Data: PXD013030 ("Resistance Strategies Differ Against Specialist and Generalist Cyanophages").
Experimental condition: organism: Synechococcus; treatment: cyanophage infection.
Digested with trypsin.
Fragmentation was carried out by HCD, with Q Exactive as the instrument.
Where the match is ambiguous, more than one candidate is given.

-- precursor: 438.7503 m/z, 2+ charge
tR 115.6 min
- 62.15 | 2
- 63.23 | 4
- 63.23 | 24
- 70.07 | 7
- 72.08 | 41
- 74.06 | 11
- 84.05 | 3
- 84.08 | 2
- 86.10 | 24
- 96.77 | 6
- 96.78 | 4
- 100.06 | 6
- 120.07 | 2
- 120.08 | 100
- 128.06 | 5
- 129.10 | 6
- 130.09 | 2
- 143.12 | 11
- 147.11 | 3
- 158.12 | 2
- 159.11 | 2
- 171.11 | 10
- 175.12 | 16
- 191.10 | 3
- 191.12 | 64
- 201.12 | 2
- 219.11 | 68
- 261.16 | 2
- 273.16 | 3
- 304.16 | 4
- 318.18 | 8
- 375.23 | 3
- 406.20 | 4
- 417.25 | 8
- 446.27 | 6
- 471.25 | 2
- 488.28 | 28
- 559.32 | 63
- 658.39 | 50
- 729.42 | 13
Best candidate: FAVAALER - confident
Mods: none | Formula: C40H65N11O11 | Monoisotopic mass: 875.4865 Da | Residues whose order the peaks leave open: none
Fragment matches: 120.08 is immonium F | 219.11 is b2 | 191.12 is a2 | 559.32 is y5 | 658.39 is y6 | 72.08 is immonium V | 488.28 is y4 | 86.10 is immonium L/I | 175.12 is y1 | 729.42 is y7 | 143.12 is int. AV-CO | 171.11 is int. AV | 318.18 is b3 | 417.25 is y3 | 304.16 is y2 | 84.05 is immonium E-H2O | 471.25 is y4-NH3